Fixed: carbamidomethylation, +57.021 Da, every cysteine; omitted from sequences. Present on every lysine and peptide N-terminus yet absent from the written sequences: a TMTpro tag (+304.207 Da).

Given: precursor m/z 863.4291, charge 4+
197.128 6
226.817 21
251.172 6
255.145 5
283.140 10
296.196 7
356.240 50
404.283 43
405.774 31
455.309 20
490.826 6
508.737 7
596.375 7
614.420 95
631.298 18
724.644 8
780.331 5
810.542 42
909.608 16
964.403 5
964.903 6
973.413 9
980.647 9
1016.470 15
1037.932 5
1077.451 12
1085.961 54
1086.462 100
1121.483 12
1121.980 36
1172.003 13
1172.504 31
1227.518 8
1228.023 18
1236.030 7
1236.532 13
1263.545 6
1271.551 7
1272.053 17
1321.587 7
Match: VPLPVVAQTAPEQQEENNADNRDNGGMPR [90%]
Theoretical neutral mass: 3449.6918 Da
Backbone bonds with an ion: 11 of 28
Neutral mass: 3449.687 Da
Order not fixed by the main ion series: P2-L3, P4-V5, P11-E15, E16-D20, N21-D23, N24-R29
Assigned peaks:
631.298,y6
1016.470,y9
508.737,y9++
780.331,y14++
1085.961,y19++
1121.483,y20++
1172.003,y21++
1236.030,y22++
1271.551,y23++
404.283,b1
614.420,b3
810.542,b5
909.608,b6
980.647,b7
255.145,y2-NH3
964.403,y17-NH3++
1077.451,y19-NH3++
1227.518,y22-NH3++
197.128,int(PV)
296.196,int(PVV)
964.903,y17-NH3++ M+1
1086.462,y19++ M+1
1172.504,y21++ M+1
1228.023,y22-NH3++ M+1
1236.532,y22++ M+1
1272.053,y23++ M+1

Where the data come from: The proteins had been digested by trypsin. The spectra were recorded on Orbitrap Fusion Lumos.